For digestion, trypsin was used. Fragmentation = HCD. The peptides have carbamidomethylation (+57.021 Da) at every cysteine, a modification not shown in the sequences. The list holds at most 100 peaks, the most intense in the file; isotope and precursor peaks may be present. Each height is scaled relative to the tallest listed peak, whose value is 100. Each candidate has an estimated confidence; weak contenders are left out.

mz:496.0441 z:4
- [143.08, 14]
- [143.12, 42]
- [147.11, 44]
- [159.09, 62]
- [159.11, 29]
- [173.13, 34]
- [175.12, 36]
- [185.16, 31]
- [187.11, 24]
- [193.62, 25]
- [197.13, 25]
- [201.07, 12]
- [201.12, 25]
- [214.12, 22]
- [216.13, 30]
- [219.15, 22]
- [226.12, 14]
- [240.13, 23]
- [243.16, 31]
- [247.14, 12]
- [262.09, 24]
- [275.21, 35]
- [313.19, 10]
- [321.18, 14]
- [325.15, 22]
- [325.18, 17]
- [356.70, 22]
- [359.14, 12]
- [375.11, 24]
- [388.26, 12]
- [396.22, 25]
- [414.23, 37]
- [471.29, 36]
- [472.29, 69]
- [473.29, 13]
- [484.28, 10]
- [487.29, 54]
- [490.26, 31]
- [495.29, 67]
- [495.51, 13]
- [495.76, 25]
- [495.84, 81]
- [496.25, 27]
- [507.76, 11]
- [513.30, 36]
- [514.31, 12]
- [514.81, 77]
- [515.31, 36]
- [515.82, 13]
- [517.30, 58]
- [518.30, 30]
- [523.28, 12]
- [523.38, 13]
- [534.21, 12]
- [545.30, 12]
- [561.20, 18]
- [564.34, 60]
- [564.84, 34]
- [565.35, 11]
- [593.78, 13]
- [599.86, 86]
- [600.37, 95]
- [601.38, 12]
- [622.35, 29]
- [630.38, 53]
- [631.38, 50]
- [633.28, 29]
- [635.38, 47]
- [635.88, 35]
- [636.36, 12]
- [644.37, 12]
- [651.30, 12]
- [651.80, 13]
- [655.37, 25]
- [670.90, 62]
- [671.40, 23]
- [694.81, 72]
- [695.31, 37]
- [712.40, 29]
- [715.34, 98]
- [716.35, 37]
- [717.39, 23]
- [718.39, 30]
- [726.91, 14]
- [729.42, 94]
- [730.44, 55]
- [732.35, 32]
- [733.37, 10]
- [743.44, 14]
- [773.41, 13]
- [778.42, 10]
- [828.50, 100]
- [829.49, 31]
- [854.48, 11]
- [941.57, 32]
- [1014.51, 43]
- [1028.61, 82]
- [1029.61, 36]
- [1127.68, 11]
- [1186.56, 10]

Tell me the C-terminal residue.
Arginine, i.e. R.

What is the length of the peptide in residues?
A total of 19 residues.

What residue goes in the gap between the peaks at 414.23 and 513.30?
Measured gap 99.07 versus residue mass 99.07: a match to valine (V).

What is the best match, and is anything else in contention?
SKTPVQAAAVSIVEKPVTR - very strong, 99%

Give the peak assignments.
y1 175.12, y4 472.29, y5 600.37, y6 729.42, y7 828.50, y8 941.57, y8^2+ 471.29, y9 1028.61, y9^2+ 514.81, y10 1127.68, y10^2+ 564.34, y11^2+ 599.86, y12^2+ 635.38, y13^2+ 670.90, b2 216.13, b3^2+ 159.09, b4 414.23, b5 513.30, b6^2+ 321.18, b7 712.40, b7^2+ 356.70, b9 854.48, b4-H2O 396.22, AA internal 143.08, VS-CO internal 159.11, SI-CO internal 173.13, VS internal 187.11, PV internal 197.13, SI internal 201.12, AAA internal 214.12, AAAV internal 313.19, y4 isotope 473.29, b5 isotope 514.31, y9^2+ isotope 515.31, y10^2+ isotope 564.84, y10^2+ 2nd isotope 565.35, y12^2+ isotope 635.88, y13^2+ isotope 671.40, y9 isotope 1029.61

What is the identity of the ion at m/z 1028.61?
The identity of the m/z 1028.61 peak is y9: the last 9 residues (SIVEKPVTR), charge 1+.

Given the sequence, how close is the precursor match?
Computed m/z 496.0415, giving +5.3 ppm error.